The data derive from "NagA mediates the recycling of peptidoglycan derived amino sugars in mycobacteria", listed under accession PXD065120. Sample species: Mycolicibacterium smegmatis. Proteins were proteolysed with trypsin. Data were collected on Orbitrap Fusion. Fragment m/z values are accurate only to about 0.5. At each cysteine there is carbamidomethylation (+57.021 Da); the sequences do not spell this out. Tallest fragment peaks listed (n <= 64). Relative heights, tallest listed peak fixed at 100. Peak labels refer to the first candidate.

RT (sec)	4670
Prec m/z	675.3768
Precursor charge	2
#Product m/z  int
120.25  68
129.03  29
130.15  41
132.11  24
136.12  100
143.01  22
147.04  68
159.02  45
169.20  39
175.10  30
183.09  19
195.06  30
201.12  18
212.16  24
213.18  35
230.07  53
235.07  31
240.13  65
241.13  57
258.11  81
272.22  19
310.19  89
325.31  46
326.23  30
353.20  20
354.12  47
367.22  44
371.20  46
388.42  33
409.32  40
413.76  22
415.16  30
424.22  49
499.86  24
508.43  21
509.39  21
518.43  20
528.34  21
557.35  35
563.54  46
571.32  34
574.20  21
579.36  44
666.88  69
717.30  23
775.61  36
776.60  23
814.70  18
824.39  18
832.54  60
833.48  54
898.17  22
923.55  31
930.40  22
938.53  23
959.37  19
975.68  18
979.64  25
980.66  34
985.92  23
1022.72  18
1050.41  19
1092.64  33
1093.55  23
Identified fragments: 120.25 -> Imm-F; 129.03 -> y1-H2O; 136.12 -> Imm-Y; 147.04 -> y1; 230.07 -> a2; 240.13 -> b2-H2O; 258.11 -> b2; 310.19 -> y2; 353.20 -> b3-H2O; 371.20 -> b3; 388.42 -> y7++; 409.32 -> y3; 508.43 -> y4; 557.35 -> b5-H2O; 579.36 -> y5; 775.61 -> y7; 776.60 -> y7 13C; 824.39 -> b8-H2O; 832.54 -> y8; 923.55 -> b9-H2O; 979.64 -> y9; 1092.64 -> y10; 1093.55 -> y10 13C
Candidate peptides:
1) QELFGPVAVVYK - 99%
Modifications: none | Elemental formula: C65H100N14O17 | Theoretical neutral mass: 1348.7391 Da | Mass error: -0.0 ppm | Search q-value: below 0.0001 | Precursor neutral mass: 1348.739 Da